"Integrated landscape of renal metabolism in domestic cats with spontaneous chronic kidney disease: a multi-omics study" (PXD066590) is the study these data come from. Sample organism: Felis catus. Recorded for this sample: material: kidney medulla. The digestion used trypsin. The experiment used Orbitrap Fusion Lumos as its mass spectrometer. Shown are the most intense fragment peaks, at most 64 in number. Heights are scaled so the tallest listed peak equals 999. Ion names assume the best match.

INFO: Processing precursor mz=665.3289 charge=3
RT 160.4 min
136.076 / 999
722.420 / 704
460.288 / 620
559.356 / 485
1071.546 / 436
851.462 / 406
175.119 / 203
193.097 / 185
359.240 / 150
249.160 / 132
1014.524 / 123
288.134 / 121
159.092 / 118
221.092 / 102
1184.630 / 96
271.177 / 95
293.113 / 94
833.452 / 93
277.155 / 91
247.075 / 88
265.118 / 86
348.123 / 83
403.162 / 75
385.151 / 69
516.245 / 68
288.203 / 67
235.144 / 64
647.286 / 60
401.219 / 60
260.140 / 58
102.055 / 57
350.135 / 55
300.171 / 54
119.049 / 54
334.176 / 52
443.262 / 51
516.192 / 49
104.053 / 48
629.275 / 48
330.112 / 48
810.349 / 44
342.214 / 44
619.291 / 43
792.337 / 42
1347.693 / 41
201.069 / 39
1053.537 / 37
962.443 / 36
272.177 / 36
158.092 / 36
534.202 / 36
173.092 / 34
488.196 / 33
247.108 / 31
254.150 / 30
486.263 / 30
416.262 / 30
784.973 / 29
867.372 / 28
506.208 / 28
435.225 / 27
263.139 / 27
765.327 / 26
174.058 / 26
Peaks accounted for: 175.119: y(1) +R, 288.203: y(2) +L, 359.240: y(3) +A, 460.288: y(4) +T, 559.356: y(5) +V, 722.420: y(6) +Y, 851.462: y(7) +E, 1014.524: y(8) +Y, 1071.546: y(9) +G, 1184.630: y(10) +L, 1347.693: y(11) +Y, 247.075: b(2) +MD, 348.123: b(3) +T, 534.202: b(4) +W, 647.286: b(5) +L, 810.349: b(6) +Y, 158.092: y(1)-NH3, 271.177: y(2)-NH3, 342.214: y(3)-NH3, 443.262: y(4)-NH3, 833.452: y(7)-H2O, 1053.537: y(9)-H2O, 330.112: b(3)-H2O, 516.192: b(4)-H2O, 629.275: b(5)-H2O, 792.337: b(6)-H2O, 962.443: b(8)-H2O, 506.208: a(4), 619.291: a(5), 173.092: internal-TA, 193.097: internal-GY-CO, 221.092: internal-GY, 235.144: internal-YV-CO, 249.160: internal-LY-CO, 260.140: internal-TW-CO, 263.139: internal-YV, 265.118: internal-YE-CO, 272.177: internal-WL-CO, 277.155: internal-LY, 288.134: internal-TW, 293.113: internal-YE, 300.171: internal-WL, 334.176: internal-YLG, 350.135: internal-GYE, 385.151: internal-DTW-H2O, 401.219: internal-TWL, 403.162: internal-DTW, 435.225: internal-YVTA, 516.245: internal-DTWL, 102.055: immonium E, 104.053: immonium M, 136.076: immonium Y, 159.092: immonium W
Interpretation: MDTWLYLGYEYVTALR (99%)
Modifications: none
Calculated monoisotopic mass: 1992.9655 Da
Bond coverage: 14 of 15
Protein: Serotransferrin (TF, A0ABI7XZV6)
Residues: 333-348
Species: Felis catus